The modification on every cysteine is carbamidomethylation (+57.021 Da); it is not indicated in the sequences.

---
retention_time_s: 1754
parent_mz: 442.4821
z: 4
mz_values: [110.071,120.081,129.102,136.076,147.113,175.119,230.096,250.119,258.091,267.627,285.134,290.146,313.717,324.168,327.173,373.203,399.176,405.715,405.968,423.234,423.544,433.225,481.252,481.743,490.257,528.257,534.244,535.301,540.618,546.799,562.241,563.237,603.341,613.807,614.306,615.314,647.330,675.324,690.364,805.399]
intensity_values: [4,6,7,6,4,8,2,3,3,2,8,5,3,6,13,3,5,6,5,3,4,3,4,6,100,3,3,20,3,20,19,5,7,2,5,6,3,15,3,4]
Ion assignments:
| m/z | ion |
|---|---|
| 175.12 | y1 |
| 290.15 | y2 |
| 373.20 | y6^2+ |
| 490.26 | y8^2+ |
| 327.17 | y8^3+ |
| 546.80 | y9^2+ |
| 603.34 | y10^2+ |
| 540.62 | y13^3+ |
| 405.72 | y13^4+ |
| 285.13 | b2 |
| 399.18 | b3 |
| 562.24 | b4 |
| 675.32 | b5 |
| 230.10 | y4-17^2+ |
| 614.31 | y5-18 |
| 481.25 | y8-18^2+ |
| 481.74 | y8-17^2+ |
| 534.24 | a4 |
| 647.33 | a5 |
| 528.26 | internal HNYI |
| 690.36 | internal PHLRGE |
| 110.07 | immonium H |
| 120.08 | immonium F |
| 136.08 | immonium Y |
| 405.97 | y13^4+ isotope |
Best candidate: FHNYILPHLRGEDR
Estimated confidence: secure, 99%
Molecular formula: C80H119N25O21
Precursor mass error: -1.1 ppm
Explained intensity: 78%
Measured neutral mass: 1765.899 Da
Order taken from the database: P7-H8, L9-E12

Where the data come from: Conditions of this sample: run type: standard. Fragmentation was carried out by HCD. Material: synthetic peptides.